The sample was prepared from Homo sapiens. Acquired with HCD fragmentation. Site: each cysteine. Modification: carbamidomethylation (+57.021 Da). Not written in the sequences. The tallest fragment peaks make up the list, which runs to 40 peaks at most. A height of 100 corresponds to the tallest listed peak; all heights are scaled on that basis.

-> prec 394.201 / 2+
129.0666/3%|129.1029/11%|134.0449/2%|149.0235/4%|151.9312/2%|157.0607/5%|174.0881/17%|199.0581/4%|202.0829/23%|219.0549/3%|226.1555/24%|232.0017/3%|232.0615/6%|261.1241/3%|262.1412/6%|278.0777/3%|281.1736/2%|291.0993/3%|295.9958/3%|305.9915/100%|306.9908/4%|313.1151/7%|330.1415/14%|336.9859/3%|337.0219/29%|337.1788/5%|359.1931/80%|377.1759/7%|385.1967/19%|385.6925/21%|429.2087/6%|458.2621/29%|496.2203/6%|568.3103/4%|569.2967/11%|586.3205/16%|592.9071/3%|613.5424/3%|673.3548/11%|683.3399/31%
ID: NSQVPKD
Posterior probability: 0.99
Competing matches: none
Molecular formula: C32H54N10O13 | Monoisotopic mass: 786.3872 Da | Explained intensity: 55% | Source protein: Polypeptide N-acetylgalactosaminyltransferase 6 (GALNT6, Q8NCL4) | Position in protein: 572-578
Annotated peaks: 134.0449 [y1], 174.0881 [a2], 202.0829 [b2], 226.1555 [int(PK)], 262.1412 [y2], 313.1151 [b3-NH3], 330.1415 [b3], 337.1788 [y6 2+], 359.1931 [y3], 385.1967 [p-H2O 2+], 385.6925 [p-NH3 2+], 429.2087 [b4], 458.2621 [y4], 568.3103 [y5-H2O], 569.2967 [y5-NH3], 586.3205 [y5], 673.3548 [y6]